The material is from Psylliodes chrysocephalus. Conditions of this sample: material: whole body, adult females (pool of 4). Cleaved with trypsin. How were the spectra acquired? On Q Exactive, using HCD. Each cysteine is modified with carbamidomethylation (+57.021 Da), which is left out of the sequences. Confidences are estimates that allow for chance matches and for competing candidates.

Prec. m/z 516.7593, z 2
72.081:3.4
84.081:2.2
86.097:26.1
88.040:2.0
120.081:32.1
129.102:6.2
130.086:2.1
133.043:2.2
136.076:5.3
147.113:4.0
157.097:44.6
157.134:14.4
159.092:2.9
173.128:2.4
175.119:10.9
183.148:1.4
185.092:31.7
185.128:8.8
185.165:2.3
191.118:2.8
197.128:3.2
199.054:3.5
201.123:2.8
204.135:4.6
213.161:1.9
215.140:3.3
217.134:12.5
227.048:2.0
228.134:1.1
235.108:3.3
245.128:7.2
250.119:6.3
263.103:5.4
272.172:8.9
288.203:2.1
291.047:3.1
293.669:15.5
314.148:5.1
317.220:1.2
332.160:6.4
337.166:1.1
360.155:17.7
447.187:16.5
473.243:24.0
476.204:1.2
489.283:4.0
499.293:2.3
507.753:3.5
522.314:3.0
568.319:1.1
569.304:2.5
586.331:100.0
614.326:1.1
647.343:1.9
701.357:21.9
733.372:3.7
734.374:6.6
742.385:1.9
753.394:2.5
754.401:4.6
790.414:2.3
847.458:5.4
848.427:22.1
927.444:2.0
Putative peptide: SPFDPSNLR
Posterior probability: 99%
Modified residues: none | Monoisotopic mass: 1031.5036 Da | Bond coverage: 6 of 8 | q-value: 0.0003 | Protein: Sarcosine dehydrogenase (PSYICH_LOCUS4877, A0A9P0GBV2) | Taxon: Psylliodes chrysocephalus | Precursor neutral mass: 1031.504 Da
Marked peaks:
86.10  immonium L/I
88.04  immonium D
120.08  immonium F
157.10  a2
175.12  y1
185.09  b2
217.13  int PF-CO
228.13  int NL
235.11  int FD-CO
245.13  int PF
263.10  int FD
288.20  y2
293.67  y5++
314.15  b3-H2O
332.16  b3
360.16  int PFD
447.19  b4
473.24  y8++
507.75  precursor-H2O++
568.32  y5-H2O
569.30  y5-NH3
586.33  y5
701.36  y6
848.43  y7